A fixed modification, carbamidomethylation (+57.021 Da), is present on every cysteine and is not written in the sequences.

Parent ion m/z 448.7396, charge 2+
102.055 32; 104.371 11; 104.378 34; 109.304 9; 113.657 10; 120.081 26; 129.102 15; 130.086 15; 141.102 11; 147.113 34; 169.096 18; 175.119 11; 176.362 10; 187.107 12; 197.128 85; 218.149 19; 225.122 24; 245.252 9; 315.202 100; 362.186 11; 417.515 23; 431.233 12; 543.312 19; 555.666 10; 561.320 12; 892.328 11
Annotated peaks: 102.055 Imm-E; 129.102 y1-H2O; 130.086 y1-NH3; 141.102 internal PA-CO; 147.113 y1; 169.096 internal PA; 197.128 a2; 218.149 y2; 225.122 b2; 315.202 y3; 543.312 y5
Top hit: [Gln->pyro-Glu]-QLELDPAK (0.99)
Modifications: cyclisation to pyroglutamate on the N-terminus; Molecular formula: C40H65N9O14; Calculated monoisotopic mass: 895.4651 Da; From protein: Acetyl-CoA C-acyltransferase (L490_3211, A0ABR4R9I9); Taxon: Bordetella bronchiseptica; Measured neutral mass: 895.465 Da; Order taken from the database: Q1-L2, L4-D5

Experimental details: Species of origin: Bordetella bronchiseptica. Recorded for this sample: material: cells; medium: Stainer-Scholte medium. Digest: trypsin. Data were collected on Q Exactive.